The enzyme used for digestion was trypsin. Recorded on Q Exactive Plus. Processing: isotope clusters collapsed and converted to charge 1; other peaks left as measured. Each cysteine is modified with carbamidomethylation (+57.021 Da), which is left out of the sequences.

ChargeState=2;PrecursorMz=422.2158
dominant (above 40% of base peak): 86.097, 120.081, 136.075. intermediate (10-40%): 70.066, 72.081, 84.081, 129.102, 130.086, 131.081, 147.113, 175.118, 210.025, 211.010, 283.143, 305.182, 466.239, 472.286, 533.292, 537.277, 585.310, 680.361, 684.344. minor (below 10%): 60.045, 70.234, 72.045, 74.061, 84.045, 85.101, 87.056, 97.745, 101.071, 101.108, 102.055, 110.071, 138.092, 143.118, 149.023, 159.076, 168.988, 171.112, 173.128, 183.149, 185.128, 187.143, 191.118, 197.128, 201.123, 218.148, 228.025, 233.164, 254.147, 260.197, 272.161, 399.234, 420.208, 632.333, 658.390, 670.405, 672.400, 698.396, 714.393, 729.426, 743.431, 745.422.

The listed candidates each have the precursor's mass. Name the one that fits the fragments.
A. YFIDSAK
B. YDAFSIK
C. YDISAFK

Answer: A

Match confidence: 0.99
Assigned peaks: y1 +K = 147.11; y2 +A = 218.15; y3 +S = 305.18; y4 +D = 420.21; y5 +I = 533.29; y6 +F = 680.36; y1-H2O = 129.10; y1-NH3 = 130.09; y2-NH3 = 201.12; a2 = 283.14; int. SA-CO = 131.08; int. SA = 159.08; Imm-S = 60.05; Imm-K-NH3 = 84.08; Imm-L/I = 86.10; Imm-K = 101.11; Imm-F = 120.08; Imm-Y = 136.08